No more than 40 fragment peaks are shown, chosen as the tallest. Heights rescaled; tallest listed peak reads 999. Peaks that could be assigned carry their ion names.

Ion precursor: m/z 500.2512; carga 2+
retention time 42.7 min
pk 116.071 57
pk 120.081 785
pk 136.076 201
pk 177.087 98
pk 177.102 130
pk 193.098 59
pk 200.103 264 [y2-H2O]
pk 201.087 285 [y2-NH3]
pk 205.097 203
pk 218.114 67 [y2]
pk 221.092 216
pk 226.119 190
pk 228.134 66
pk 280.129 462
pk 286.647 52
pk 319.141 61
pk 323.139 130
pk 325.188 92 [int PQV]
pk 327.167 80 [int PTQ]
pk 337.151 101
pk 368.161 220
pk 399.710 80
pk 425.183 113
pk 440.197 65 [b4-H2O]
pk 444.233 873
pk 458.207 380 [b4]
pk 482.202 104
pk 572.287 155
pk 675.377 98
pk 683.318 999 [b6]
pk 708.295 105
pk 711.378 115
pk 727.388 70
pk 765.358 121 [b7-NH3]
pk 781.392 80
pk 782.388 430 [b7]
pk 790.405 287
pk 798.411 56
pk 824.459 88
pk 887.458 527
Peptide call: MPTQPQVQA - 90%
Calculated monoisotopic mass: 998.4855 Da
Intensity explained: 32%
Bond coverage: 3 of 8
Residues whose order the peaks leave open: M1-Q4, P5-Q6, Q8-A9
Apparently also in the isolation window: IPDGRVSVSA, charge 2, m/z 500.77; its peaks: y2 177.087, y7 675.377, y8 790.405, b8 824.459, y9 887.458

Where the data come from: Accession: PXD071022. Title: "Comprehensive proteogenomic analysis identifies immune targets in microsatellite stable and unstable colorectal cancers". Derived from Homo sapiens. Sample conditions: material: primary tumor tissue (colon); clinical group: colorectal adenocarcinoma; extract: HLA class I peptides (W6/32 immunoprecipitation). No enzymatic digestion preceded the measurement of these peptides. Data acquired on Orbitrap Ascend.